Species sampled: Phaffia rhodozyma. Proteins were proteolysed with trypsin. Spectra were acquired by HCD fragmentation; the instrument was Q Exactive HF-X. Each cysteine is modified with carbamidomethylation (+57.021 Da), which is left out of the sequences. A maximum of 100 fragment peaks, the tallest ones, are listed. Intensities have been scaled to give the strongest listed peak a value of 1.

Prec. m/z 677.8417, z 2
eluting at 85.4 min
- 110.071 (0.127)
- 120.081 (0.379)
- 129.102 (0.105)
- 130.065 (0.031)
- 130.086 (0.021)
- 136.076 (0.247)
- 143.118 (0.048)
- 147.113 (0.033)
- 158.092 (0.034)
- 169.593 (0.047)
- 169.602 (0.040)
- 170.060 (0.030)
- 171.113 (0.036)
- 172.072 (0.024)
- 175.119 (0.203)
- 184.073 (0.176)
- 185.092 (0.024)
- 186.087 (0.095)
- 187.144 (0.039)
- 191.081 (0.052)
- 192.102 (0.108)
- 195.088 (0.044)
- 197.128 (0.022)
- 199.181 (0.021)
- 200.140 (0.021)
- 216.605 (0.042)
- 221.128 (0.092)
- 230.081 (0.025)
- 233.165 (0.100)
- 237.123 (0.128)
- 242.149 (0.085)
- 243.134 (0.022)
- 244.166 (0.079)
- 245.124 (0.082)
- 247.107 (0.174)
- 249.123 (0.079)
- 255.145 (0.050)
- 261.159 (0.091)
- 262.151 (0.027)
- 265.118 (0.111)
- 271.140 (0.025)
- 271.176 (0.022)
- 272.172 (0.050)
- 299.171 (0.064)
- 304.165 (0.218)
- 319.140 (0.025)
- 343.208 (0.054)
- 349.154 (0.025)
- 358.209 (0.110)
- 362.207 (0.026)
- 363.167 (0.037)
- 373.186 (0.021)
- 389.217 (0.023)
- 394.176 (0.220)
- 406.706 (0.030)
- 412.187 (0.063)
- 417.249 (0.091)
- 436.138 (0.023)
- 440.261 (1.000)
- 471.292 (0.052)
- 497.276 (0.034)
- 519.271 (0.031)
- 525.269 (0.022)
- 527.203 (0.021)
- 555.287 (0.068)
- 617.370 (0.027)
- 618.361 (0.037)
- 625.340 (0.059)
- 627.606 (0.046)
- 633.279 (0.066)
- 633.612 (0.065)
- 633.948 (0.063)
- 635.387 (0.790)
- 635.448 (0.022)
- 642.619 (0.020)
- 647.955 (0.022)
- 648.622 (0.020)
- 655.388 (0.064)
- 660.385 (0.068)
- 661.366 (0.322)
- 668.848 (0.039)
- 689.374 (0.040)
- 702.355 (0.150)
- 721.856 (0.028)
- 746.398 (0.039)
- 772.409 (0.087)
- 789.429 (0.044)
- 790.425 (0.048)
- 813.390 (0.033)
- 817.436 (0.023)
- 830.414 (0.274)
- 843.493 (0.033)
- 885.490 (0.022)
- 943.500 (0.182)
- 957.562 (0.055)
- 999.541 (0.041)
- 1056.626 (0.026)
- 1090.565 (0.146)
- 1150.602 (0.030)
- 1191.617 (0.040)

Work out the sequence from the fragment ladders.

Precursor (2+) at m/z 677.8417: neutral mass 1353.669 Da.

y series, reading in from the C-terminus, initial value water plus a proton (19.018):
y1 175.119: +156.101 = R
y2 272.172: +97.053 = P
y3 343.208: +71.036 = A
y4 440.261: +97.053 = P
y5 555.287: +115.026 = D
y6 702.355: +147.068 = F
y7 830.414: +128.059 = Q
y8 943.500: +113.086 = L/I
y9 1090.565: +147.065 = F
y10 1191.617: +101.052 = T
Subtracting the last y ion from MH+: 163.06 = Y

b series, reading in from the N-terminus, initial value a proton (1.007):
b2 265.118: +264.111 = a gap consistent with T + Y
b3 412.187: +147.069 = F
b4 525.269: +113.082 = L/I

The peptide that matches is YTFLQFDPAPR, with a calculated mass of 1353.672 Da. The masses do not tell L from I, so that choice is not read from the ladders.

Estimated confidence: high
Fragment assignments: 440.261 y(4), 120.081 imm(F), 830.414 y(7), 136.076 imm(Y), 394.176 b(3)-H2O, 175.119 y(1), 943.500 y(8), 247.107 b(2)-H2O, 702.355 y(6), 1090.565 y(9), 237.123 a(2), 265.118 b(2), 233.165 internal FL-CO, 221.128 internal TF-CO, 261.159 internal FL, 242.149 internal LQ, 249.123 internal TF, 555.287 y(5), 412.187 b(3), 343.208 y(3), 272.172 y(2), 255.145 y(2)-NH3, 1191.617 y(10), 497.276 a(4), 158.092 y(1)-NH3, 813.390 y(7)-NH3, 406.706 y(7)-H2O++, 362.207 internal TFL, 389.217 internal FLQ, 525.269 b(4)